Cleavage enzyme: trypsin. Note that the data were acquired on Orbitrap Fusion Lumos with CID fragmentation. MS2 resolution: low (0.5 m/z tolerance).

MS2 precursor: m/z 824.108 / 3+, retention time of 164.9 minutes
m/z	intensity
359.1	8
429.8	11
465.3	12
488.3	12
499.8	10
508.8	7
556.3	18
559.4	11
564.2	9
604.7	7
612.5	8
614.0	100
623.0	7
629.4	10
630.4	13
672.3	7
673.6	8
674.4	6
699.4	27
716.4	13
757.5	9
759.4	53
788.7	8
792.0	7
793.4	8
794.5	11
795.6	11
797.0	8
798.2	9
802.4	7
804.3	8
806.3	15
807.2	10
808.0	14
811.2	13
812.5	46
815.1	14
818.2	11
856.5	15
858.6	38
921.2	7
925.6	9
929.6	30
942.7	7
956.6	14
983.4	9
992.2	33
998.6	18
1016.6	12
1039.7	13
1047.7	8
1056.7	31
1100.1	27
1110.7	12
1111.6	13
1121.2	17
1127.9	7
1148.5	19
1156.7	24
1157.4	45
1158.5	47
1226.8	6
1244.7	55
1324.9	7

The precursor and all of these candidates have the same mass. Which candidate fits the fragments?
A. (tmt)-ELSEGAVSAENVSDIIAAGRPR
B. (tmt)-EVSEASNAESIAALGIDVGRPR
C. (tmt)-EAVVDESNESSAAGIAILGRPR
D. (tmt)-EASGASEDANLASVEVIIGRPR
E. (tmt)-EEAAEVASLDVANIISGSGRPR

It is E, (tmt)-EEAAEVASLDVANIISGSGRPR. Ion matches (b and y): 8 for A, 8 for B, 6 for C, 6 for D and 24 for E.

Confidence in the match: 99%
Identified fragments:
488.3: b2
559.4: b3
614.0: y12++
623.0: b10++
629.4: y6
630.4: b4
672.3: b11++
716.4: y7
759.4: b5
798.2: y16-H2O++
812.5: b14-H2O++ or y8-NH3
818.2: parent-H2O+++
856.5: y17++
858.6: b6
921.2: y18++
925.6: y9-NH3
929.6: b7
942.7: y9
956.6: y19++
992.2: y20++
998.6: b8-H2O
1016.6: b8
1039.7: y10-NH3
1047.7: y21-H2O++
1056.7: y10
1100.1: b20++
1110.7: y11-NH3
1111.6: b9-H2O
1127.9: y11
1226.8: y12
1244.7: b10
1324.9: y13-NH3